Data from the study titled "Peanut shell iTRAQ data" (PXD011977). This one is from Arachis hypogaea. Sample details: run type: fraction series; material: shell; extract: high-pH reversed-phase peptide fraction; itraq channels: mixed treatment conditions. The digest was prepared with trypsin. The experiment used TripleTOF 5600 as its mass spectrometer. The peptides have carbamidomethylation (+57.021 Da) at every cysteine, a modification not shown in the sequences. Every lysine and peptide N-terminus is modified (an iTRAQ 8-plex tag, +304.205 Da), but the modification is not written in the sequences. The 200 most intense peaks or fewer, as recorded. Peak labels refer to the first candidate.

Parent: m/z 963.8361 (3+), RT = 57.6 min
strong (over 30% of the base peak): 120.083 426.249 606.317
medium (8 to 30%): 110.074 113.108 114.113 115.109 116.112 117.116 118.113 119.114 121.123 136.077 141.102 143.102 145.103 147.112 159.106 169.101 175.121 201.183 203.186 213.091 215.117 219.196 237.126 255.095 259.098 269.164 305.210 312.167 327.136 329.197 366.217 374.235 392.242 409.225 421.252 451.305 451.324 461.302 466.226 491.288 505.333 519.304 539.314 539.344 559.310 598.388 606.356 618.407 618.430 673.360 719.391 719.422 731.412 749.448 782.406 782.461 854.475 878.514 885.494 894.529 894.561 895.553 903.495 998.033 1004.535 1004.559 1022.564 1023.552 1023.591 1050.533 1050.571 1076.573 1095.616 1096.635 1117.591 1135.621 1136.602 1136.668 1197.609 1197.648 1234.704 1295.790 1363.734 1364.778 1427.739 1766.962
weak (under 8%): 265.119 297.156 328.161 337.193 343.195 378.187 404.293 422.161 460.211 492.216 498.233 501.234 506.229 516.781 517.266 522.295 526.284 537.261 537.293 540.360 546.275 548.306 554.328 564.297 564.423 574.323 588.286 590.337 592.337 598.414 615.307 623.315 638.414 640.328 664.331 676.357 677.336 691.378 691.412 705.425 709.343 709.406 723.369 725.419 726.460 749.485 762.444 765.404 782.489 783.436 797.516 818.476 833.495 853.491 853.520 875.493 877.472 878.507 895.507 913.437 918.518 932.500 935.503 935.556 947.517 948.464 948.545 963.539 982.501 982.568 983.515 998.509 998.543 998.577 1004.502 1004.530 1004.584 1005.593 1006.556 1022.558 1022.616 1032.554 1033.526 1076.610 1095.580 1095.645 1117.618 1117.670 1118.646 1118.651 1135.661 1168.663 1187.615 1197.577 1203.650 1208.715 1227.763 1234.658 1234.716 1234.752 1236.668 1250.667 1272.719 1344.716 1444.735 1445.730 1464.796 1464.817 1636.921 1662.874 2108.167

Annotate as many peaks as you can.
451.324 y1 +K, 598.388 y2 +F, 726.460 y3 +Q, 894.529 y5 +PA, 1023.591 y6 +E, 1444.735 y9 +YEE, 491.288 b1 +W, 606.317 b2 +D, 719.391 b3 +L, 903.495 b5 +PS, 1050.571 b6 +F, 1197.609 b7 +F, 1344.716 b8 +F, 709.406 y3-NH3, 1006.556 y6-NH3, 885.494 b5-H2O, 1032.554 b6-H2O, 1427.739 b9-H2O, 691.412 a3, 875.493 a5, 1022.564 a6, 297.156 int PAQ, 136.077 Y immonium, 113.108 reporter, 114.113 reporter, 115.109 reporter, 116.112 reporter, 117.116 reporter, 118.113 reporter, 119.114 reporter, 121.123 reporter, 1445.730 y9 13C

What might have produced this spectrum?
WDLPSFFFTYEEEPAQFK [90%]
Probably mixed in: SILMEGSLVETQSILEAGSVLPPGR (3+, m/z 963.20): 175.121 y1, 426.249 y4, 505.333 b2, 853.491 y9, 1022.558 b7, 1095.616 y11, 1234.704 b9, 1464.796 b11